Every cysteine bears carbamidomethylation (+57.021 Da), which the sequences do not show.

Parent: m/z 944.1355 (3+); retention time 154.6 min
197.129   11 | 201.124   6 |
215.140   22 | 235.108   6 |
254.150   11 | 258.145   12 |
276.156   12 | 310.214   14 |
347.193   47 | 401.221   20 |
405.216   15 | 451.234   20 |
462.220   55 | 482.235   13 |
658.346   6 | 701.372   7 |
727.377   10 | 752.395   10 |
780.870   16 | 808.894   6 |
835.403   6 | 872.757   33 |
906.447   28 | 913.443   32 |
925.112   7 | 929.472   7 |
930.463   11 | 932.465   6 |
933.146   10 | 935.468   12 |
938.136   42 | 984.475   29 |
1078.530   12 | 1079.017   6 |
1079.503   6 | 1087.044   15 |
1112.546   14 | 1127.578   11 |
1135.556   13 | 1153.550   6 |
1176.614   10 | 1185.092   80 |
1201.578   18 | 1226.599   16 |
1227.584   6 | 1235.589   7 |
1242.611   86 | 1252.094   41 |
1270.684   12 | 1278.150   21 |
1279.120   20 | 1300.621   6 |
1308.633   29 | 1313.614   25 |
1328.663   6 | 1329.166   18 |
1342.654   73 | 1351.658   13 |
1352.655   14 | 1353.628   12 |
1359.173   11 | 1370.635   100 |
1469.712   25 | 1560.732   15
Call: ITITNDQNRLTPEEIERMVN[+0.9840]DAEK
Estimated confidence: confident, 98%
Other possibilities: -
PTMs: deamidation on N20 | Calculated monoisotopic mass: 2829.3815 Da | Intensity explained: 56% | Backbone bonds with an ion: 12 of 23 | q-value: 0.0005 | Observed mass: 2829.385 Da
Peak annotations: 276.156 y2 +EK, 347.193 y3 +A, 462.220 y4 +D, 482.235 y8^2, 1560.732 y13, 780.870 y13^2, 1087.044 y18^2, 1201.578 y20^2 +ND, 1252.094 y21^2 +T, 1308.633 y22^2 +I, 872.757 y22^3, 1359.173 y23^2 +T, 906.447 y23^3, 215.140 b2 +IT, 658.346 b6, 1270.684 b11, 1127.578 b19^2, 1185.092 b20^2 +N[+0.9840], 1242.611 b21^2 +D, 1342.654 b23^2 +AE, 258.145 y2-18, 1078.530 y18-17^2, 1135.556 y19-18^2, 197.129 b2-18, 310.214 b3-18, 938.136 precursor-18^3

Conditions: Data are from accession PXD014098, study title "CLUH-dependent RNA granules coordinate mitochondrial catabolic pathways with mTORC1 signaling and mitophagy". The sample originates from Mus musculus. The sample: material: primary hepatocytes; genotype: liver-specific Cluh knockout. Protein cleavage by trypsin. Run on Q Exactive, fragmented with HCD.